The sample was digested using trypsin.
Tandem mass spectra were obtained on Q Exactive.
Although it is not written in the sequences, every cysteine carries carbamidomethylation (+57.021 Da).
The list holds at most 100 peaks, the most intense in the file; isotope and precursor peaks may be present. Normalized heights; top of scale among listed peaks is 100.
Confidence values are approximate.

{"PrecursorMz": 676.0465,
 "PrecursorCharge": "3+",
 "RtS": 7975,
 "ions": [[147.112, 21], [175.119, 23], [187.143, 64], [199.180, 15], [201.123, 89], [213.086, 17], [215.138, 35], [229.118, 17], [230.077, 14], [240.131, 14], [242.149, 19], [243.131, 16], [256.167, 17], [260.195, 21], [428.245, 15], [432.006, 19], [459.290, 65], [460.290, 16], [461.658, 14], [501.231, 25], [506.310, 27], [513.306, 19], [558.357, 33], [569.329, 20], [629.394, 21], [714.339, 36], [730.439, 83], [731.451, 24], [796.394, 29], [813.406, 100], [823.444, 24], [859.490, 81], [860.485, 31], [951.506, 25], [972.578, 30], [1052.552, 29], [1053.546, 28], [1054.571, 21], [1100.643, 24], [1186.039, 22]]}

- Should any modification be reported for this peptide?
  No, none to report.

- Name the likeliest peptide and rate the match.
  TLDNGVNVIQLETAVGAAIK (confidence 99%)

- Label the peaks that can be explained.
  y1 147.112 | a2 187.143 | int. LD-CO 201.123 | b2 215.138 | int. LD 229.118 | int. DN 230.077 | int. IQ 242.149 | int. LE 243.131 | int. AAI 256.167 | y2 260.195 | y5 459.290 | y5 isotope 460.290 | b5 501.231 | y6 558.357 | y7 629.394 | b7 714.339 | y8 730.439 | b8 813.406 | y9 859.490 | y10 972.578